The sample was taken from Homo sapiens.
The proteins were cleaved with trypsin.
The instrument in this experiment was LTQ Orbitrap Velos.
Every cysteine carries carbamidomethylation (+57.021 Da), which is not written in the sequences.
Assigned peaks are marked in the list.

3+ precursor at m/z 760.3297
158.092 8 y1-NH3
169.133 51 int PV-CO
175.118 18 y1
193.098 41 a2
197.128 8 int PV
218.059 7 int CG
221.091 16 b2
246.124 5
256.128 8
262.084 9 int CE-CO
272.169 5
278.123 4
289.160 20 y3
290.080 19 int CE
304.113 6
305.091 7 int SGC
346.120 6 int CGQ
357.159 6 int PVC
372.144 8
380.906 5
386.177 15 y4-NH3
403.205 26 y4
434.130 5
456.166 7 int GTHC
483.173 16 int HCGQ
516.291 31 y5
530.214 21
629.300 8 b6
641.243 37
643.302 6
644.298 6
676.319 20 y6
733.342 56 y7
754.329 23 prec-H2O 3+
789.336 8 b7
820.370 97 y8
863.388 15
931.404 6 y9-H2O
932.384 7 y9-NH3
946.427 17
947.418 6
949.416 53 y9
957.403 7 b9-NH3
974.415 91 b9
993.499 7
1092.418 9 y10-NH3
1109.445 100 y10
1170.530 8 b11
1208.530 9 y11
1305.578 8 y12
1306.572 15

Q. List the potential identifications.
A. {"GYIGTHCGQPVCESGCLNGGR": "firm"}

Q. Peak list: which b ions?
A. b2, b6, b7, b9 and b11.

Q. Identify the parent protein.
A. Fibrillin-1 (FBN1, P35555), residues 139 to 159.